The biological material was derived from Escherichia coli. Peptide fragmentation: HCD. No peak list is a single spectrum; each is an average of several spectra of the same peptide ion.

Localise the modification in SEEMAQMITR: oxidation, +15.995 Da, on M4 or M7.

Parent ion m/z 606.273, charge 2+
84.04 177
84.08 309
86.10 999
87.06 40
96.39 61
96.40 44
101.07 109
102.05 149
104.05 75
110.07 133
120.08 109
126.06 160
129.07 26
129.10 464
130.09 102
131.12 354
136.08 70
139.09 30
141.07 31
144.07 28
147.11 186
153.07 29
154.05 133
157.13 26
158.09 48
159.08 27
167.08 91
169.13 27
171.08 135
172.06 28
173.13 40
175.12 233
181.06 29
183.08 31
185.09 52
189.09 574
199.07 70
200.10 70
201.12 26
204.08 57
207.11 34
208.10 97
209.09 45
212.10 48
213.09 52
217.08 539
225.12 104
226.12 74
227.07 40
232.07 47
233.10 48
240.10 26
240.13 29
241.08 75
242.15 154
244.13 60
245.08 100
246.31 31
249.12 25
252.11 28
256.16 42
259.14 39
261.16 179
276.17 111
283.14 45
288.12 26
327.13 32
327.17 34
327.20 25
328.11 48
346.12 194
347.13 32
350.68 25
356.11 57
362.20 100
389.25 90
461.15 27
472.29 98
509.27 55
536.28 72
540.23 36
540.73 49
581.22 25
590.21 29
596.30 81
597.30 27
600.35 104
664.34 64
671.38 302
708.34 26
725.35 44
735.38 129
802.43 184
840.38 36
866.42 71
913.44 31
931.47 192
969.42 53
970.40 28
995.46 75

The modified residue is M7: SEEMAQM[Oxidation]ITR. With the modification on M7 there is a fit to y4+ at 536.28, y5+ at 664.34 and y6+ at 735.38; with it on M4 there is not.

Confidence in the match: 99%
Fragment annotation:
m/z 86.10: imm(L/I)
m/z 189.09: a2+
m/z 217.08: b2+
m/z 671.38: y6-CH4SO+
m/z 175.12: y1+
m/z 346.12: b3+
m/z 931.47: y8-CH4SO+
m/z 802.43: y7-CH4SO+
m/z 84.04: imm(E-H2O)
m/z 102.05: imm(E)
m/z 735.38: y6+
m/z 276.17: y2+
m/z 101.07: imm(Q)
m/z 600.35: y5-CH4SO+
m/z 472.29: y4-CH4SO+
m/z 389.25: y3+
m/z 104.05: imm(M)
m/z 995.46: y8+
m/z 536.28: y4+
m/z 866.42: y7+
m/z 199.07: b2-H2O+
m/z 664.34: y5+
m/z 158.09: y1-NH3+
m/z 328.11: b3-H2O+
m/z 259.14: y2-NH3+
m/z 347.13: internal AQM[Oxidation]